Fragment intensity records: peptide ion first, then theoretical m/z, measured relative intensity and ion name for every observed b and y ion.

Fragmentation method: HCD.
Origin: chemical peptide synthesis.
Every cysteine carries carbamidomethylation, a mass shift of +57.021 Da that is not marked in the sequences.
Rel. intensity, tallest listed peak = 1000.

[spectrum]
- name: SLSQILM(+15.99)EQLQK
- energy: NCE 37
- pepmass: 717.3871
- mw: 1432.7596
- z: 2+
147.1128 = 240 = y1
201.1234 = 1000 = b2
275.1714 = 250 = y2
288.1554 = 150 = b3
388.2554 = 320 = y3
416.2140 = 130 = b4
453.2417 = 20 = y7²⁺
516.3140 = 230 = y4
529.2980 = 80 = b5
645.3566 = 300 = y5
792.3920 = 350 = y6
905.4761 = 460 = y7
1018.5601 = 190 = y8
1146.6188 = 20 = y9
1233.6508 = 50 = y10

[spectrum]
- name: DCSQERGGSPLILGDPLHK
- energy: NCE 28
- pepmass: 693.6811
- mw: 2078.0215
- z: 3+
147.1128 = 60 = y1
247.6579 = 10 = y4²⁺
276.0649 = 110 = b2
284.1717 = 140 = y2
333.6821 = 10 = y6²⁺
390.2242 = 140 = y7²⁺
446.7662 = 80 = y8²⁺
489.1907 = 90 = b9²⁺
494.3085 = 560 = y4
537.7171 = 280 = b10²⁺
551.8346 = 150 = y10²⁺
594.2591 = 580 = b11²⁺
609.3355 = 110 = y5
620.1981 = 10 = b5
650.8011 = 300 = b12²⁺
666.3569 = 1000 = y6
707.3432 = 60 = b13²⁺
730.4226 = 20 = y14²⁺
776.2992 = 20 = b6
779.4410 = 860 = y7
793.3674 = 10 = b15²⁺
794.9439 = 30 = y15²⁺
858.9732 = 30 = y16²⁺
890.3421 = 40 = b8
892.5251 = 340 = y8
902.4892 = 170 = y17²⁺
966.9653 = 20 = b18²⁺
977.3741 = 350 = b9
1005.6091 = 50 = y9
1102.6619 = 30 = y10
1187.5110 = 430 = b11
1300.5950 = 140 = b12

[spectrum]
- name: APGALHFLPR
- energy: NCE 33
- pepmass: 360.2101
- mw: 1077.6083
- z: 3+
169.0972 = 40 = b2
175.1190 = 300 = y1
226.1186 = 390 = b3
272.1717 = 370 = y2
335.1952 = 630 = y5²⁺
385.2558 = 340 = y3
391.7372 = 90 = y6²⁺
410.2398 = 10 = b5
427.2558 = 60 = y7²⁺
455.7665 = 310 = y8²⁺
504.2929 = 40 = y9²⁺
532.3242 = 1000 = y4
669.3831 = 450 = y5
782.4672 = 60 = y6
853.5043 = 20 = y7
910.5258 = 70 = y8

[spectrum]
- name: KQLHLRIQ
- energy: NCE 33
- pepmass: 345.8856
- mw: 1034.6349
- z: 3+
147.0764 = 300 = y1
254.1555 = 80 = b4²⁺
257.1608 = 30 = b2
260.1605 = 130 = y2
310.6976 = 10 = b5²⁺
333.7059 = 650 = y5²⁺
370.2449 = 50 = b3
388.7481 = 30 = b6²⁺
390.2480 = 90 = y6²⁺
416.2616 = 510 = y3
454.2773 = 40 = y7²⁺
507.3038 = 30 = b4
529.3456 = 1000 = y4
620.3879 = 30 = b5
666.4045 = 440 = y5
779.4886 = 60 = y6

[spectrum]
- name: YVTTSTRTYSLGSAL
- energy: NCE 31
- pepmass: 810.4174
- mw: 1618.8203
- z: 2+
132.1019 = 250 = y1
203.1390 = 600 = y2
263.1390 = 1000 = b2
290.1711 = 110 = y3
347.1925 = 170 = y4
364.1867 = 250 = b3
405.2112 = 30 = b7²⁺
460.2766 = 110 = y5
465.2344 = 30 = b4
547.3086 = 70 = y6
580.7828 = 50 = b10²⁺
665.8355 = 70 = b12²⁺
709.3515 = 50 = b13²⁺
809.4152 = 160 = b7
910.4629 = 130 = b8
967.5208 = 130 = y9
1068.5684 = 320 = y10
1073.5262 = 300 = b9
1155.6005 = 460 = y11
1160.5582 = 390 = b10
1256.6481 = 370 = y12
1273.6423 = 440 = b11
1330.6637 = 310 = b12
1357.6958 = 970 = y13
1417.6958 = 210 = b13
1488.7329 = 90 = b14

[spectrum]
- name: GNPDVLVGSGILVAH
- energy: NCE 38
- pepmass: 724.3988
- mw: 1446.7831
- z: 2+
156.0768 = 970 = y1
172.0717 = 250 = b2
227.1139 = 1000 = y2
269.1244 = 20 = b3
326.1823 = 460 = y3
384.1514 = 180 = b4
439.2664 = 290 = y4
483.2198 = 190 = b5
483.2926 = 20 = y10²⁺
552.3504 = 40 = y5
596.3038 = 70 = b6
609.3719 = 70 = y6
695.3723 = 20 = b7
696.4039 = 60 = y7
753.4254 = 290 = y8
852.4938 = 180 = y9
965.5778 = 120 = y10
1064.6462 = 20 = y11
1179.6732 = 20 = y12

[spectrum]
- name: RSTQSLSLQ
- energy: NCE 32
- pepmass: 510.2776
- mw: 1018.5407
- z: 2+
147.0764 = 1000 = y1
260.1605 = 210 = y2
280.6430 = 30 = b5²⁺
345.1881 = 10 = b3
347.1925 = 20 = y3
380.7010 = 80 = b7²⁺
473.2467 = 110 = b4
560.2787 = 200 = b5
673.3628 = 240 = b6
760.3948 = 570 = b7
873.4789 = 360 = b8

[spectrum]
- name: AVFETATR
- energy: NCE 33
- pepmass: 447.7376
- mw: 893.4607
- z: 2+
171.1128 = 220 = b2
175.1190 = 110 = y1
276.1666 = 40 = y2
318.1812 = 20 = b3
347.2037 = 80 = y3
447.2238 = 40 = b4
448.2514 = 690 = y4
577.2940 = 430 = y5
724.3624 = 1000 = y6